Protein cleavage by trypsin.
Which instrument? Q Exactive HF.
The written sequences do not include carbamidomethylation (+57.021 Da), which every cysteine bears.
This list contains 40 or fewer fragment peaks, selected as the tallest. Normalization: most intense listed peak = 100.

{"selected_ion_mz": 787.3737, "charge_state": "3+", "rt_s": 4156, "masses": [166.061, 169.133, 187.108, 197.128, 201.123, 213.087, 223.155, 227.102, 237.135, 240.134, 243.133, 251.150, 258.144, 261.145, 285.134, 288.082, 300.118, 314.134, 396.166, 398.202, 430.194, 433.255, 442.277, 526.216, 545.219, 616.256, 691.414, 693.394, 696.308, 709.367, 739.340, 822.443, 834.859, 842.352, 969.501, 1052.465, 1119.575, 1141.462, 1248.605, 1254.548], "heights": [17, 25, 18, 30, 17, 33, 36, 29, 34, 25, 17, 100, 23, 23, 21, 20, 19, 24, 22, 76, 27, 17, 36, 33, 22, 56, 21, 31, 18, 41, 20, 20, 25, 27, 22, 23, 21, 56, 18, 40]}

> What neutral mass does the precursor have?
2359.099 Da, which is the difference m/z − 1.00728 multiplied by 3.

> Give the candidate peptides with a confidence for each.
KEGDDAPESPDIHFEPVVHLE (prob. 99%)

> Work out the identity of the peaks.
261.145 [y2 +LE]; 398.202 [y3 +H]; 693.394 [y6 +PVV]; 969.501 [y8 +FE]; 258.144 [b2 +KE]; 430.194 [b4 +GD]; 545.219 [b5 +D]; 616.256 [b6 +A]; 842.352 [b8 +PE]; 1141.462 [b11 +SPD]; 1254.548 [b12 +I]; 696.308 [b13++ +H]; 243.133 [y2-H2O]; 240.134 [b2-H2O]; 300.118 [b6-NH3++]; 169.133 [int. PV-CO]; 197.128 [int. PV]; 213.087 [int. PD]; 223.155 [int. IH-CO]; 227.102 [int. PE]; 237.135 [int. VH]; 251.150 [int. IH]; 285.134 [int. HF]; 288.082 [int. GDD]; 314.134 [int. PES]; 433.255 [int. PVVH]; 526.216 [int. PESPD]; 739.340 [int. PDIHFE]

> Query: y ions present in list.
y2, y3, y6 and y8.

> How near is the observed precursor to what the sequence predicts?
Taking 787.3729 as the calculated m/z, the error equals +1.0 ppm.

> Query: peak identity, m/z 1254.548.
m/z 1254.548 represents b12, namely the first 12 residues (KEGDDAPESPDI), charge 1+.